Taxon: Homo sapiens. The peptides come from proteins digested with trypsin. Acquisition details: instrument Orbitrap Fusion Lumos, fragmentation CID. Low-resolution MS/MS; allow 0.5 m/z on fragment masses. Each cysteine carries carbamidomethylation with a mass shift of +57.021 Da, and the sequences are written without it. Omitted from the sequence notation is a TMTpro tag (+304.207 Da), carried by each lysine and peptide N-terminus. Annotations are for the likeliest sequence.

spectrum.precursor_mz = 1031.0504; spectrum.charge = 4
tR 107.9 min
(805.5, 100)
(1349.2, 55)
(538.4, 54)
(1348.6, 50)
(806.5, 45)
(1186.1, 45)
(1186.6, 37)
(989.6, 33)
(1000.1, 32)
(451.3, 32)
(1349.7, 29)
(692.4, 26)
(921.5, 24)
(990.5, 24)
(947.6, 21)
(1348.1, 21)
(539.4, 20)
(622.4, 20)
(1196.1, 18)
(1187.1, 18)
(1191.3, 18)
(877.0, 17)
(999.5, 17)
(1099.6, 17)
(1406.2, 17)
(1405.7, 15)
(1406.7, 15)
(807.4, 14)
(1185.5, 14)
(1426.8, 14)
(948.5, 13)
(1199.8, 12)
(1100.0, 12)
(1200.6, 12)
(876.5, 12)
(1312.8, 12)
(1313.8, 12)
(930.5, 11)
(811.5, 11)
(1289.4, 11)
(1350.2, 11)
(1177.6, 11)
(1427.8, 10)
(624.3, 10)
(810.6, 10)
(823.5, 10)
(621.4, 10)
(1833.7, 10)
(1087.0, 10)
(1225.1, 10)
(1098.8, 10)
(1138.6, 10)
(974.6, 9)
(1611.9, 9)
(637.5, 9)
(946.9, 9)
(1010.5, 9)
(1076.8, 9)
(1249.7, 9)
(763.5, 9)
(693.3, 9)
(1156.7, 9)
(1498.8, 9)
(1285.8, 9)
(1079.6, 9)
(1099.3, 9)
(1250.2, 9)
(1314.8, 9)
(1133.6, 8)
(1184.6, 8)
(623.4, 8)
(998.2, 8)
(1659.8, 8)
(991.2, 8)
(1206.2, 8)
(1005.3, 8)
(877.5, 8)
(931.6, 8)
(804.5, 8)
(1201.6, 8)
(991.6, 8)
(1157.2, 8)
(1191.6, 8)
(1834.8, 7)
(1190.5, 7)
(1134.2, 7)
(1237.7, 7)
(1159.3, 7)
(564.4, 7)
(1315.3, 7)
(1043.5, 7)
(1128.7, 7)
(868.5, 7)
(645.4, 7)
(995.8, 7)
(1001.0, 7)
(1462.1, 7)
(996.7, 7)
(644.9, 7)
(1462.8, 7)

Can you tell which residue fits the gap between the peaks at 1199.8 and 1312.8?
Delta = 113.0; match: leucine or isoleucine (L/I) (residue mass 113.1).

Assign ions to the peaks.
451.3 [y1], 538.4 [y2], 637.5 [y3], 823.5 [y5], 804.5 [y11^2], 1186.1 [y17^2], 1348.6 [y20^2], 1462.1 [y22^2], 621.4 [b4], 692.4 [b5], 805.5 [b6], 989.6 [b8], 1199.8 [b10], 1312.8 [b11], 1426.8 [b12], 1249.7 [y8-NH3], 539.4 [y2+i], 693.3 [b5+i], 806.5 [b6+i], 990.5 [b8+i], 1313.8 [b11+i], 1427.8 [b12+i]

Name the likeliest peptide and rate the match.
SSAAALPSPILNPDIPYNQLFINNEWQDAVSK
Confidence in the match: 99%

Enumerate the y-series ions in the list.
y1, y2, y3, y5, y11, y17, y20 and y22.

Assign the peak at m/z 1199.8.
m/z 1199.8, ion b10, the first 10 residues (SSAAALPSPI), charge 1+.

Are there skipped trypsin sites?
No missed cleavages.

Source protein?
Aldehyde dehydrogenase X, mitochondrial (ALDH1B1, P30837), residues 20 to 51.